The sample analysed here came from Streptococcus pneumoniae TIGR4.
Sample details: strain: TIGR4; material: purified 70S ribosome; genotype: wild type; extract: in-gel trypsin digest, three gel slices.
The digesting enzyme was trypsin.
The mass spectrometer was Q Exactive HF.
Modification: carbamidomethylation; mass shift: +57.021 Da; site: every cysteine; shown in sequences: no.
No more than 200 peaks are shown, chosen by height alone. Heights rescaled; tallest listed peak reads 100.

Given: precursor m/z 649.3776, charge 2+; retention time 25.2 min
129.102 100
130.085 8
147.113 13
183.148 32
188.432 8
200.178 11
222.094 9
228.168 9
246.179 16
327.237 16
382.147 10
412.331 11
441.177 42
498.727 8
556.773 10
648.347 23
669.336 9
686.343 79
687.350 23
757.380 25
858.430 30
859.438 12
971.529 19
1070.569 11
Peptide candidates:
1) KVVITAPGGNDVK | almost certain
Elemental formula: C57H100N16O18
Precursor mass error: +0.4 ppm
Cleavages seen: 7 of 12
From protein: Glyceraldehyde-3-phosphate dehydrogenase (gap, A0A0H2US80)
Measured neutral mass: 1296.741 Da
Stretches of unproven order: K1-V2, P7-D11
Annotated peaks: 147.11 y1, 246.18 y2, 686.34 y7, 757.38 y8, 858.43 y9, 971.53 y10, 1070.57 y11, 228.17 b2, 327.24 b3, 129.10 y1-18, 130.09 y1-17, 200.18 a2, 687.35 y7 isotope, 859.44 y9 isotope